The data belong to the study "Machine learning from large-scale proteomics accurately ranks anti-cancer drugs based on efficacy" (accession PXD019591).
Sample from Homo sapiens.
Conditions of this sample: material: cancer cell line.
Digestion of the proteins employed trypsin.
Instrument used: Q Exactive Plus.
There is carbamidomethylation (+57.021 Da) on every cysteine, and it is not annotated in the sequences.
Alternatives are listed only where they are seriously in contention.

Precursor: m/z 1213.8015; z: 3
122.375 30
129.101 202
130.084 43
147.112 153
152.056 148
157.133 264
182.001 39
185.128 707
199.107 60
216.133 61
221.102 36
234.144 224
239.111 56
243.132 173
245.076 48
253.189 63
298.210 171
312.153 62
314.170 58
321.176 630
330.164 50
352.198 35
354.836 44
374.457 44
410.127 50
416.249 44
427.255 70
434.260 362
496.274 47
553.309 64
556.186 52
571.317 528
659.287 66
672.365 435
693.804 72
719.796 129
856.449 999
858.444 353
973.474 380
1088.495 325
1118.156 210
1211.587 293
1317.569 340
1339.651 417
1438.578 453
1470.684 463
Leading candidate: IALESEGRPEEQMES[+79.9663]DNCS[+79.9663]GGDDDWTHLSSK
Posterior probability: 99%
PTMs: phosphorylation on S15 and phosphorylation on S19
Mass error: -0.7 ppm
Intensity explained: 85%
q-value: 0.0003
Source protein: Sequestosome-1 (SQSTM1, Q13501)
Neutral mass: 3638.383 Da
Order not shown by the fragments: I1-A2, S5-R8, P9-E11, E14-S19, G20-D22
Matched peaks:
856.449 → b8
185.128 → b2
321.176 → y3
571.317 → y5
1470.684 → b13
672.365 → y6
1339.651 → b12
973.474 → y8
434.260 → y4
858.444 → y7
1317.569 → y12
1088.495 → y9
1211.587 → b11
157.133 → a2
234.144 → y2
129.101 → y1-H2O
243.132 → internal LE
298.210 → b3
147.112 → y1
693.804 → y13-H3PO4++
427.255 → b4
659.287 → y12++
553.309 → y5-H2O
312.153 → internal LES-H2O
216.133 → y2-H2O
314.170 → internal ALE
330.164 → internal LES
496.274 → b5-H2O
416.249 → y4-H2O
130.084 → y1-NH3
352.198 → internal THL